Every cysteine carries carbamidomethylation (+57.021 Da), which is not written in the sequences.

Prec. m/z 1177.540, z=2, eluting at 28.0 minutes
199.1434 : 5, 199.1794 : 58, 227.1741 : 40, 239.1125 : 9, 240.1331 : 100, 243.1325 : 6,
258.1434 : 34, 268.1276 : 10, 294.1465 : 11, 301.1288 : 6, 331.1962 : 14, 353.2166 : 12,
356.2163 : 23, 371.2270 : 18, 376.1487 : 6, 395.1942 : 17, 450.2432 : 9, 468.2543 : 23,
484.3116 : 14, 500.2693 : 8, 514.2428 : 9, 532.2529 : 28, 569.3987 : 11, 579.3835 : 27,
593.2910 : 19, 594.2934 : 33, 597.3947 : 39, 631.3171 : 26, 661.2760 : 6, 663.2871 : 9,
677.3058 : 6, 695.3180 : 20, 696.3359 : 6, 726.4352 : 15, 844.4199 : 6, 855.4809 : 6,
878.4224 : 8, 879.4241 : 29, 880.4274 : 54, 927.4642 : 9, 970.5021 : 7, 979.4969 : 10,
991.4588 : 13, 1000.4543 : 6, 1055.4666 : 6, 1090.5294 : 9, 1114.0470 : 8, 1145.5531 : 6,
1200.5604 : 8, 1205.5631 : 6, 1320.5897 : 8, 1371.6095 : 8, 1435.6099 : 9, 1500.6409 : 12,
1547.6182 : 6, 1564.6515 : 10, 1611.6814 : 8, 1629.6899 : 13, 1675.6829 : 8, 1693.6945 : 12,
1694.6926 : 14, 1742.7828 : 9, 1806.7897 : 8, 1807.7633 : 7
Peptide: LIEKIEEDDDVM(ox)NVYHTM(ox)K
Conf.: very strong, 99%
Alternative assignments: none
Formula: C100H160N24O37S2 | Monoisotopic mass: 2353.0818 Da | Backbone bonds with an ion: 13 of 18 | Source protein: Probable transcriptional regulatory protein Fjoh_2560 (Fjoh_2560, A5FGS7) | Residues: 217-235 | Protein's organism: Flavobacterium johnsoniae | Neutral mass: 2353.065 Da
Ions assigned:
294.1465 y2
395.1942 y3
532.2529 y4
695.3180 y5
1055.4666 y8
227.1741 b2
356.2163 b3
484.3116 b4
597.3947 b5
726.4352 b6
855.4809 b7
970.5021 b8
1200.5604 b10
331.1962 y3-CH4SO
468.2543 y4-CH4SO
514.2428 y4-H2O
631.3171 y5-CH4SO
677.3058 y5-H2O
991.4588 y8-CH4SO
1090.5294 y9-CH4SO
1205.5631 y10-CH4SO
1320.5897 y11-CH4SO
1435.6099 y12-CH4SO
1564.6515 y13-CH4SO
1693.6945 y14-CH4SO
1806.7897 y15-CH4SO
579.3835 b5-H2O
199.1794 a2
569.3987 a5
353.2166 internal-IEK-H2O
371.2270 internal-IEK
500.2693 internal-EKIE
1694.6926 y14-CH4SO M+1

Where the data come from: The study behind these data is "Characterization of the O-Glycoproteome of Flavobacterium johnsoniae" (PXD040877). The sample analysed here came from Flavobacterium johnsoniae UW101. Sample conditions: strain: UW101; material: soluble fraction; extract: SDS-PAGE gel bands, trypsin digest. Digest: trypsin. Which instrument? Orbitrap Fusion Lumos.